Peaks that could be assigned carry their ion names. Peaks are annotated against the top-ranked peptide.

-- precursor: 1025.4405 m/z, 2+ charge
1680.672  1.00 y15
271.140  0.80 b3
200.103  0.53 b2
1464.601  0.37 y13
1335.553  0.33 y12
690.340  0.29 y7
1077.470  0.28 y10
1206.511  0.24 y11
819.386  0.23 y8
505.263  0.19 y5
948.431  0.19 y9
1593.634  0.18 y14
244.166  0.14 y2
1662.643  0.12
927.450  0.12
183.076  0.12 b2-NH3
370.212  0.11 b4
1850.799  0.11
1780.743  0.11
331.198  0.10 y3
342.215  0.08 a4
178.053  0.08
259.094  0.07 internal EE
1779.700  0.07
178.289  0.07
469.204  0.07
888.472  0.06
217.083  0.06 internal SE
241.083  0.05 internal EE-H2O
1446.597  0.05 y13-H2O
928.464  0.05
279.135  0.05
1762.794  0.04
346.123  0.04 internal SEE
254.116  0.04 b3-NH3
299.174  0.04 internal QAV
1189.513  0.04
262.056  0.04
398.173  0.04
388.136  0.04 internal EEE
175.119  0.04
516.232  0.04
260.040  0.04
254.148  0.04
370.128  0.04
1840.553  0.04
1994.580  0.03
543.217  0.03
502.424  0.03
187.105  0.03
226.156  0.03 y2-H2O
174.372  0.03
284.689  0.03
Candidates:
1. AQAVSEEEEEEEGQSSSPK (confidence 99%)
Mods: none | Theoretical neutral mass: 2048.8658 Da | Bond coverage: 14 of 18 | Protein: ATP-dependent RNA helicase DDX24 (Ddx24, Q9ESV0) | Residues: 76-94 | Protein's organism: Mus musculus | Neutral mass: 2048.866 Da | Order not shown by the fragments: A1-Q2, G13-Q14, P18-K19

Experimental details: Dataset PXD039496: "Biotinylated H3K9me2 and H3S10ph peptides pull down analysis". The sample was prepared from Mus musculus. Recorded for this sample: strain: EGFP-SSC cell line; material: spermatogonial stem cell lysate; treatment: H3K9me2 peptide bait; time: 48 h differentiation co-culture; extract: biotin-streptavidin peptide pull-down, on-bead digest. Proteins were cut into peptides with trypsin. Instrument = Orbitrap Fusion Lumos. Multiply charged fragments may be listed at their singly charged m/z, since the data were charge-deconvoluted.